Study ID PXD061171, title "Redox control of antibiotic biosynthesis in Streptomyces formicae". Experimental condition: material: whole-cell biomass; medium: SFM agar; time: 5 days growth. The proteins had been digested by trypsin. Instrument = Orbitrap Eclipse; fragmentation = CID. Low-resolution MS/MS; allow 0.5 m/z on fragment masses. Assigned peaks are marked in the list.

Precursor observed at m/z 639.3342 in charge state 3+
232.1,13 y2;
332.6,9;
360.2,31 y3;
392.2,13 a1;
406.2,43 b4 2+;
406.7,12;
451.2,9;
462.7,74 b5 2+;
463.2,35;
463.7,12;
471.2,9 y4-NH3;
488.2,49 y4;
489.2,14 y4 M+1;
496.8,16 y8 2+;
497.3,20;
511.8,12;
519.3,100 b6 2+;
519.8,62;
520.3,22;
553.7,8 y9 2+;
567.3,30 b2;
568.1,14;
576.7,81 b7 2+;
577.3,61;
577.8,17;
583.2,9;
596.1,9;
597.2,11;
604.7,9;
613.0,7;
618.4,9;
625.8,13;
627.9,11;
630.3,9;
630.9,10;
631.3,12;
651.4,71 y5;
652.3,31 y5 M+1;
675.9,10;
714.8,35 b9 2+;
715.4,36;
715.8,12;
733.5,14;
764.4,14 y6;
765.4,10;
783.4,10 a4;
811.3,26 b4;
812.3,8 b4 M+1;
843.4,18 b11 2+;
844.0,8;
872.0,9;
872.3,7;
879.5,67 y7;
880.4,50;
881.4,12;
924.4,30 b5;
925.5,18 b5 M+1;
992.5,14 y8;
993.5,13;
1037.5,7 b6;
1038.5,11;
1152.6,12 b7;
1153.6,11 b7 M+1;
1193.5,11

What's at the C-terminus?
Arginine, symbol R.

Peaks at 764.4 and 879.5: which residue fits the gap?
Observed 115.1, residue mass 115.0, matched to aspartate (D).

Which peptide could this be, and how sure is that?
[TMTpro]-DFPM[Oxidation]LIDLYQQGR
Chance of being right: 99%

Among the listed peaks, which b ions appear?
b2, b4, b5, b6, b7, b9 and b11.

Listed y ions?
y2, y3, y4, y5, y6, y7, y8 and y9.

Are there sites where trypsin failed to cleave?
None were missed.